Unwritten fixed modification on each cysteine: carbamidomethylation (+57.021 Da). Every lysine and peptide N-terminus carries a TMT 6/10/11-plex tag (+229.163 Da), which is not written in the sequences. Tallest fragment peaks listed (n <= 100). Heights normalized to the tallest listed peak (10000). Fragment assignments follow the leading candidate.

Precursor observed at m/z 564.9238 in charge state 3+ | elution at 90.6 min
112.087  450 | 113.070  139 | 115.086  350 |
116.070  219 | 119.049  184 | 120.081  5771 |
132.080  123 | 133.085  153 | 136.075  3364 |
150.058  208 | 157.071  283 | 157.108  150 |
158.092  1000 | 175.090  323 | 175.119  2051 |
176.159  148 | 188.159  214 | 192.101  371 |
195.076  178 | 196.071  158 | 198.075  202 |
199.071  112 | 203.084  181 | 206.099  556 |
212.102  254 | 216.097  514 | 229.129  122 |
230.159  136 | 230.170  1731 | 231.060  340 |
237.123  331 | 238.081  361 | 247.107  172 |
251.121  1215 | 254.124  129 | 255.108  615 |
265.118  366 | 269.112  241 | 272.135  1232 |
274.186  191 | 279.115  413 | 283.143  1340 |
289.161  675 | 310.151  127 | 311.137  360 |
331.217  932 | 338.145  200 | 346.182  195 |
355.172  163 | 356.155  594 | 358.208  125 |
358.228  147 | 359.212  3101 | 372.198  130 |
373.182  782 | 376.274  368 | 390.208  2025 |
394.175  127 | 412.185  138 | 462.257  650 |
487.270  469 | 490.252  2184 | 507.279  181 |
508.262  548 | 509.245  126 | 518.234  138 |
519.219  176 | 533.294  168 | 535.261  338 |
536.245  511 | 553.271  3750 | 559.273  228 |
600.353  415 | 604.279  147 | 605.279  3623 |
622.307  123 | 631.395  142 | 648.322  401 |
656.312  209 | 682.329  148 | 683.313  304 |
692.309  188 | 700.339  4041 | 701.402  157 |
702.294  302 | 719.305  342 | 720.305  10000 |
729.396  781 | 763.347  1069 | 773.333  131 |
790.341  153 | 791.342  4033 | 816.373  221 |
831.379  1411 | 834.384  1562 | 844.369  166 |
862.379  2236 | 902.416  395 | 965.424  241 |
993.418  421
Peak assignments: R-NH3 immonium = 112.087, F immonium = 120.081, Y immonium = 136.075, y1-H2O = 157.108, y1-NH3 = 158.092, AM-CO internal = 175.090, y1 = 175.119, AM internal = 203.084, TN internal = 216.097, intact tag = 230.170, N(deam)D internal = 231.060, YT-CO internal = 237.123, YT-H2O internal = 247.107, MF-CO internal = 251.121, YT internal = 265.118, y2-NH3 = 272.135, MF internal = 279.115, FY-CO internal = 283.143, y2 = 289.161, FY internal = 311.137, a1 = 331.217, b1 = 359.212, y3-H2O = 372.198, y3-NH3 = 373.182, y3 = 390.208, FYT-H2O internal = 394.175, FYT internal = 412.185, a2 = 462.257, b2 = 490.252, y4-H2O = 535.261, y4-NH3 = 536.245, y4 = 553.271, b3 = 605.279, y5-H2O = 682.329, y5-NH3 = 683.313, a4 = 692.309, y5 = 700.339, b4-H2O = 702.294, b4 = 720.305, a5 = 763.347, b5-H2O = 773.333, b5 = 791.342, y6 = 831.379, a6 = 834.384, b6-H2O = 844.369, b6 = 862.379, y7 = 902.416, a7 = 965.424, b7 = 993.418
Ranking:
  EMN(deam)DAAMFYTNR - 99%
PTMs: deamidation on N3 | Formula: C69[13C]4H110N17[15N]O24S2 | Calculated mass: 1691.7486 Da | Precursor mass error: +0.6 ppm | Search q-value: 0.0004 | Taxon: Homo sapiens | Precursor neutral mass: 1691.750 Da | Residues the ladder does not order: none

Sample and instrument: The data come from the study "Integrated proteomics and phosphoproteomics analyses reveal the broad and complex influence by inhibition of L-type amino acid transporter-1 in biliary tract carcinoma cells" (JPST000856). Source organism: Homo sapiens. Sample details: strain: KKU-213; material: biliary tract cancer cells; extract: whole proteome. Enzymatic digestion was performed using trypsin. For these measurements the instrument was Q Exactive.